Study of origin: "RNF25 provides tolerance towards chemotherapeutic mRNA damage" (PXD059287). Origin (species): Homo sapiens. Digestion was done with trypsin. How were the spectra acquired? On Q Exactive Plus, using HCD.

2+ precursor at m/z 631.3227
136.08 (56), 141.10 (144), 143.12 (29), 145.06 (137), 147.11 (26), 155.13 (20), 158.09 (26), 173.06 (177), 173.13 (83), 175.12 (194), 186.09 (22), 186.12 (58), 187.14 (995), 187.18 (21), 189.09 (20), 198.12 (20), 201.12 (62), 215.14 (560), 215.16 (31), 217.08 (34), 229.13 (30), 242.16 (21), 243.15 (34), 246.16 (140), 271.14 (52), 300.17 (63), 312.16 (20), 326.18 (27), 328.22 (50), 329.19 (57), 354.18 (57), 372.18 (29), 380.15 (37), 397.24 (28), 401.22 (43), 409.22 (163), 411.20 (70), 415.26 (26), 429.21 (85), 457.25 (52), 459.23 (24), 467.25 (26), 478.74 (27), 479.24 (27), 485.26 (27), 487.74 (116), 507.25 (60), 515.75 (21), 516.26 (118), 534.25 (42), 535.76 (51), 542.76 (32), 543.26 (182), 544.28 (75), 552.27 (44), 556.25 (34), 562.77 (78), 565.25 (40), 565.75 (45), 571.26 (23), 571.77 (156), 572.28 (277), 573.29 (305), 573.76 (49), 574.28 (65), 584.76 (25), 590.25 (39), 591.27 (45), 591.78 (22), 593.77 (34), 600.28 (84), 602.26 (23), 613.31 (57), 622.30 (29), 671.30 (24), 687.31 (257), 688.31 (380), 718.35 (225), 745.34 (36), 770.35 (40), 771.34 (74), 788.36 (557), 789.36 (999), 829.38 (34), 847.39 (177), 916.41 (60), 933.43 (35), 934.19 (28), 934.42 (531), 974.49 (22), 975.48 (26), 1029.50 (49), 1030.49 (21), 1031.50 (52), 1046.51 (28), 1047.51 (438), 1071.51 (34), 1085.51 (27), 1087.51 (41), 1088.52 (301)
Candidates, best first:
#1 TLLSESSSQSSK(+8), 99%
Molecular formula: C44[13C]6H88N12[15N]2O23 | Calculated monoisotopic mass: 1260.6289 Da | Error: +1.6 ppm | Matched intensity: 33% | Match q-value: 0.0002 | Protein: Ubiquitin carboxyl-terminal hydrolase 24 (USP24, Q9UPU5) | Protein positions: 1129-1140
Assigned peaks:
155.13  y1+
242.16  y2+
329.19  y3+
457.25  y4+
544.28  y5+
847.39  y8+
934.42  y9+
1047.51  y10+
215.14  b2+
328.22  b3+
415.26  b4+
829.38  y8-H2O+
1029.50  y10-H2O+
1030.49  y10-NH3+
572.28  y11-NH3++
397.24  b4-H2O+
613.31  b6-H2O+
916.41  b9-NH3+
187.14  a2+